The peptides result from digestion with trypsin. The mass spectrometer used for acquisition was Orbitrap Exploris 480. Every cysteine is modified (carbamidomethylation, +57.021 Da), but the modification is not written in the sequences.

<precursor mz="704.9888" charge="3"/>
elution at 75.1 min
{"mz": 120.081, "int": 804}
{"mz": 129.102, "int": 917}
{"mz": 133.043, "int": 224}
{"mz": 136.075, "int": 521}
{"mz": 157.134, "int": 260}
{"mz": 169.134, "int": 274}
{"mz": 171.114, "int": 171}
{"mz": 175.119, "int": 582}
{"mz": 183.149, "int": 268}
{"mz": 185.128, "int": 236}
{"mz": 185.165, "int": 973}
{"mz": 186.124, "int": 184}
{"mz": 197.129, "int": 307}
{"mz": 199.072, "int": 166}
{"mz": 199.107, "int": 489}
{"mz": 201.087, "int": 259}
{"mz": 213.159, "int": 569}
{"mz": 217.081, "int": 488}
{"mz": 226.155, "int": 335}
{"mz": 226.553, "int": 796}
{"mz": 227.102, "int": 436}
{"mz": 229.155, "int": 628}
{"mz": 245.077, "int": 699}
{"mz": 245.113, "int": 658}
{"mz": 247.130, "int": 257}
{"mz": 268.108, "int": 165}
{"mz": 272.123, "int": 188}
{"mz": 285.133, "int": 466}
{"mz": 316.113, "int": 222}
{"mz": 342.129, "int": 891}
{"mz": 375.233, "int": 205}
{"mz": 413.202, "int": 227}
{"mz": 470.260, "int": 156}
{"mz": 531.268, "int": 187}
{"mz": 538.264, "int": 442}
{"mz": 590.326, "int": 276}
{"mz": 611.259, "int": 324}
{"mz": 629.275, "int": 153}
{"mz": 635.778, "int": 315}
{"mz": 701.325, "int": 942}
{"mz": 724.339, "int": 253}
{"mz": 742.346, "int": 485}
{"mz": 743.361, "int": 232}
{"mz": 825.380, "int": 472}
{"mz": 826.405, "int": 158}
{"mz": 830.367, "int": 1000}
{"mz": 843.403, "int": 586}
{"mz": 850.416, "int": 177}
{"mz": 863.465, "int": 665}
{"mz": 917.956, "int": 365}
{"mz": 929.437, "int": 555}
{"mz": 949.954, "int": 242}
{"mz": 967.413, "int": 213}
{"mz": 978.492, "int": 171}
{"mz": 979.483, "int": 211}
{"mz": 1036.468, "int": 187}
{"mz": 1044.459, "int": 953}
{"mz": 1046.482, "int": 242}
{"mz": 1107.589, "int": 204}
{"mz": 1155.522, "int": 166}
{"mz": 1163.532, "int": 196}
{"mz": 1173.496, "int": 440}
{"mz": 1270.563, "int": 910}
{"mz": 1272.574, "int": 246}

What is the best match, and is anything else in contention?
FHN(deam)GATLTPEDVEYSFER
Confidence: 90%

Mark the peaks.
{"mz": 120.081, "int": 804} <imm F>
{"mz": 129.102, "int": 917} <n/a>
{"mz": 133.043, "int": 224} <n/a>
{"mz": 136.075, "int": 521} <imm Y>
{"mz": 157.134, "int": 260} <n/a>
{"mz": 169.134, "int": 274} <n/a>
{"mz": 171.114, "int": 171} <int. TP-28>
{"mz": 175.119, "int": 582} <y1>
{"mz": 183.149, "int": 268} <n/a>
{"mz": 185.128, "int": 236} <n/a>
{"mz": 185.165, "int": 973} <n/a>
{"mz": 186.124, "int": 184} <n/a>
{"mz": 197.129, "int": 307} <n/a>
{"mz": 199.072, "int": 166} <n/a>
{"mz": 199.107, "int": 489} <int. TP>
{"mz": 201.087, "int": 259} <n/a>
{"mz": 213.159, "int": 569} <n/a>
{"mz": 217.081, "int": 488} <int. ED-28>
{"mz": 226.155, "int": 335} <n/a>
{"mz": 226.553, "int": 796} <n/a>
{"mz": 227.102, "int": 436} <int. PE>
{"mz": 229.155, "int": 628} <n/a>
{"mz": 245.077, "int": 699} <int. ED>
{"mz": 245.113, "int": 658} <n/a>
{"mz": 247.130, "int": 257} <n/a>
{"mz": 268.108, "int": 165} <n/a>
{"mz": 272.123, "int": 188} <n/a>
{"mz": 285.133, "int": 466} <b2>
{"mz": 316.113, "int": 222} <n/a>
{"mz": 342.129, "int": 891} <int. PED>
{"mz": 375.233, "int": 205} <n/a>
{"mz": 413.202, "int": 227} <b8-18(2+)>
{"mz": 470.260, "int": 156} <n/a>
{"mz": 531.268, "int": 187} <n/a>
{"mz": 538.264, "int": 442} <y4>
{"mz": 590.326, "int": 276} <n/a>
{"mz": 611.259, "int": 324} <b6-18>
{"mz": 629.275, "int": 153} <b6>
{"mz": 635.778, "int": 315} <y10(2+)>
{"mz": 701.325, "int": 942} <y5>
{"mz": 724.339, "int": 253} <b7-18>
{"mz": 742.346, "int": 485} <b7>
{"mz": 743.361, "int": 232} <n/a>
{"mz": 825.380, "int": 472} <b8-18>
{"mz": 826.405, "int": 158} <n/a>
{"mz": 830.367, "int": 1000} <y6>
{"mz": 843.403, "int": 586} <b8>
{"mz": 850.416, "int": 177} <n/a>
{"mz": 863.465, "int": 665} <n/a>
{"mz": 917.956, "int": 365} <n/a>
{"mz": 929.437, "int": 555} <y7>
{"mz": 949.954, "int": 242} <n/a>
{"mz": 967.413, "int": 213} <n/a>
{"mz": 978.492, "int": 171} <n/a>
{"mz": 979.483, "int": 211} <n/a>
{"mz": 1036.468, "int": 187} <n/a>
{"mz": 1044.459, "int": 953} <y8>
{"mz": 1046.482, "int": 242} <n/a>
{"mz": 1107.589, "int": 204} <n/a>
{"mz": 1155.522, "int": 166} <n/a>
{"mz": 1163.532, "int": 196} <n/a>
{"mz": 1173.496, "int": 440} <y9>
{"mz": 1270.563, "int": 910} <y10>
{"mz": 1272.574, "int": 246} <n/a>

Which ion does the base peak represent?
m/z 830.367 represents y6, namely the last 6 residues (EYSFER), charge 1+.

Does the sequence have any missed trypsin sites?
No missed sites.

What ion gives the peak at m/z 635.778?
At m/z 635.778 the ion is y10(2+), which denotes the last 10 residues (PEDVEYSFER), charge 2+.